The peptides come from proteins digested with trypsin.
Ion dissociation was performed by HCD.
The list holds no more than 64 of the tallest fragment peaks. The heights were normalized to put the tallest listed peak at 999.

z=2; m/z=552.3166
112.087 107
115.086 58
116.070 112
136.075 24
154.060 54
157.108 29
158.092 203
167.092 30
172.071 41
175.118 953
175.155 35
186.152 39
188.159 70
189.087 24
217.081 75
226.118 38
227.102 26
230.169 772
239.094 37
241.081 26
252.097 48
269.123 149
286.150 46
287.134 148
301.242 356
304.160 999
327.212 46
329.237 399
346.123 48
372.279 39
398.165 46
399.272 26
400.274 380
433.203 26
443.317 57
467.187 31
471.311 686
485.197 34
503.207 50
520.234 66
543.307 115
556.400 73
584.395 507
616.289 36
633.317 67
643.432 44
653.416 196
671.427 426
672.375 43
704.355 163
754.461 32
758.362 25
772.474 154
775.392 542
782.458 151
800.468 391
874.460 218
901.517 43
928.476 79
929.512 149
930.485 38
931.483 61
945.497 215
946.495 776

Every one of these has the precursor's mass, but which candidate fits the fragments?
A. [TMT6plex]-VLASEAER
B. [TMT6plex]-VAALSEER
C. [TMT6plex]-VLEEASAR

B

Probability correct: 0.99
Interpreted peaks: 112.09 is immonium R-NH3, 157.11 is y1-H2O, 158.09 is y1-NH3, 175.12 is y1, 189.09 is internal SE-CO, 217.08 is internal SE, 230.17 is tag ion, 286.15 is y2-H2O, 287.13 is y2-NH3, 301.24 is a1, 304.16 is y2, 329.24 is b1, 346.12 is internal SEE, 372.28 is a2, 400.27 is b2, 433.20 is y3, 443.32 is a3, 471.31 is b3, 503.21 is y4-NH3, 520.23 is y4, 543.31 is precursor-H2O²⁺, 556.40 is a4, 584.40 is b4, 616.29 is y5-NH3, 633.32 is y5, 643.43 is a5, 653.42 is b5-H2O, 671.43 is b5, 704.36 is y6, 758.36 is y7-NH3, 772.47 is a6, 775.39 is y7, 782.46 is b6-H2O, 800.47 is b6, 901.52 is a7, 929.51 is b7